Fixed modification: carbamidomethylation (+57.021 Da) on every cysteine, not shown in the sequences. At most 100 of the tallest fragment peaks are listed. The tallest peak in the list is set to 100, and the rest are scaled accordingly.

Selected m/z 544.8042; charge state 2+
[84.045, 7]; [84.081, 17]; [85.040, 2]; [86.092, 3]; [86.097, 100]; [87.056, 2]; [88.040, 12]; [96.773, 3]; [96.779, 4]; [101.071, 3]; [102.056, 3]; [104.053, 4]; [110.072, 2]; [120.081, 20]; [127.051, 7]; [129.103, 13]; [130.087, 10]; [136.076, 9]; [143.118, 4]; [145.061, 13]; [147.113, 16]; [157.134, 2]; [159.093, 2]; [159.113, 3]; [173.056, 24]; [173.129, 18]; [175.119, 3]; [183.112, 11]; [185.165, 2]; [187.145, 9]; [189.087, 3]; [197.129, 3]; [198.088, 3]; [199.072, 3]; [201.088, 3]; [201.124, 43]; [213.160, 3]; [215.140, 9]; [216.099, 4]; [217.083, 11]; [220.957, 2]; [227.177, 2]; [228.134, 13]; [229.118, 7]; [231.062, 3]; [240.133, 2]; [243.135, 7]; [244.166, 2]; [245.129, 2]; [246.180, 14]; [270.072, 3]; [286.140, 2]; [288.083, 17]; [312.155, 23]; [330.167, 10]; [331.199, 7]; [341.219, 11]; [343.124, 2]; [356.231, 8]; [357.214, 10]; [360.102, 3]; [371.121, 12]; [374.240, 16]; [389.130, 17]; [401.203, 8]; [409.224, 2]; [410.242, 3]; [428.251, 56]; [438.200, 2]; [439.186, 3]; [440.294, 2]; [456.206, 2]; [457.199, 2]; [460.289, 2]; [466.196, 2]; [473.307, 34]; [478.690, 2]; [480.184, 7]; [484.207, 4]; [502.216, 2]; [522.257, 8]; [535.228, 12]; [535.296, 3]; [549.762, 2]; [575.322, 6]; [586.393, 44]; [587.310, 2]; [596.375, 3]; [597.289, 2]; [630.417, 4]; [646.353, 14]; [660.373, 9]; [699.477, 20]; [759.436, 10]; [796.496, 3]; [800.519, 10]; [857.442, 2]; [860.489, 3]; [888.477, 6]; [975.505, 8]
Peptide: ISELAFPPSK - very strong
Molecular formula: C51H81N11O15
Calculated monoisotopic mass: 1087.5914 Da
Precursor mass error: +2.3 ppm
Explained intensity: 45%
Bonds covered: 8 of 9
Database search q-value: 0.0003
Protein: Iron uptake system component EfeO (efeO, Q8XAS6)
Order taken from the database: P8-S9
Peak labels:
84.045,imm(E-H2O)
84.081,imm(K-NH3)
86.097,imm(L/I)
102.056,imm(E)
120.081,imm(F)
129.103,y1-H2O
130.087,y1-NH3
147.113,y1
173.129,a2
183.112,b2-H2O
201.124,b2
312.155,b3-H2O
330.167,b3
331.199,y3
401.203,internal-SELA
410.242,y4-H2O
428.251,y4
575.322,y5
646.353,y6
759.436,y7
888.477,y8
975.505,y9
Probably mixed in: DGDTLLVQVK [z=2] - b2 173.056, y2 246.180, b3 288.083, y3 374.240, b4 389.130, y4 473.307, b5 502.216, y5 586.393, y6 699.477, y7 800.519

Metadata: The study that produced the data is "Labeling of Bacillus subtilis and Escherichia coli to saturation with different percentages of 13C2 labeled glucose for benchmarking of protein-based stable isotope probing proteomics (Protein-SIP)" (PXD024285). Organisms in this study: Escherichia coli and Bacillus subtilis subsp. subtilis 6051-HGW. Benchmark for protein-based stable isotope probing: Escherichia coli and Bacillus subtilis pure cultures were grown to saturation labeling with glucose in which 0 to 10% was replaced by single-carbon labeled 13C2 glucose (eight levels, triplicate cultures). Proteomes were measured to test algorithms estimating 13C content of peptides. Sample conditions: strain: K12; material: cells; medium: M9 minimal medium with glucose; treatment: glucose-2-13C labeling; dose: 0% 13C2 glucose (natural abundance). Protease for the digest: trypsin. Mass spectrometer Q Exactive Plus, fragmentation HCD.